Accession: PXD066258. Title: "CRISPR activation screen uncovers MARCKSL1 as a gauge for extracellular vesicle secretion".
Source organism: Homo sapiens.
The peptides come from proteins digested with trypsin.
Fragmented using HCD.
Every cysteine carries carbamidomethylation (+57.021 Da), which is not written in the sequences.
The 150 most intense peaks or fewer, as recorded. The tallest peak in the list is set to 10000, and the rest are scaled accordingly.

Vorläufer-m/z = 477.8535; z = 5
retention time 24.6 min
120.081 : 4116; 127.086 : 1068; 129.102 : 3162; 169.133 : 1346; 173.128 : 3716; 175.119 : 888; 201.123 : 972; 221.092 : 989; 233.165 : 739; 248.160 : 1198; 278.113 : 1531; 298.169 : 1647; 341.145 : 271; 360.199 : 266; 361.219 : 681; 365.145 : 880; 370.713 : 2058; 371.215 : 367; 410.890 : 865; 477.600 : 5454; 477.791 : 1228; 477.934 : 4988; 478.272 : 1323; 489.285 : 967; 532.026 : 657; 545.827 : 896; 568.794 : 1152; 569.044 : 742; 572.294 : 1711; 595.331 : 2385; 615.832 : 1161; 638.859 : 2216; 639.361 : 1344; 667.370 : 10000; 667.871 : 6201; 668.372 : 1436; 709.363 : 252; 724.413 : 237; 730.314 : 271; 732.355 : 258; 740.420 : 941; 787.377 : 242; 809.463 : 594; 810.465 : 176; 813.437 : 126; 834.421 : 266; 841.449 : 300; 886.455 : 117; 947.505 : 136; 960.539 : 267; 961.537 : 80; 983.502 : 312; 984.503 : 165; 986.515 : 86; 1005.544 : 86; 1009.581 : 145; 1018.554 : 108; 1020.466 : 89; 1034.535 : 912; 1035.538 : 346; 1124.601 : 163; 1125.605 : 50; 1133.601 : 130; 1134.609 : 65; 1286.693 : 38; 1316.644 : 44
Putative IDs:
  IFDEAKTAQEKDSLITPHVSR (90%)
PTMs: none
Formula: C104H169N29O35
Calculated monoisotopic mass: 2384.2336 Da
Precursor mass error: -1.0 ppm
Explained intensity: 16%
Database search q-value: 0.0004
Observed mass: 2384.231 Da
Residues the ladder does not order: I1-K6, T7-K11, I15-T16, P17-H18, V19-S20
Assignments:
120.081,imm. F
175.119,y1
233.165,a2
298.169,y5++
361.219,y3
595.331,y5
732.355,b13++
809.463,y7
810.465,y7 13C
841.449,y15++
1009.581,y9
1124.601,y10
1125.605,y10 13C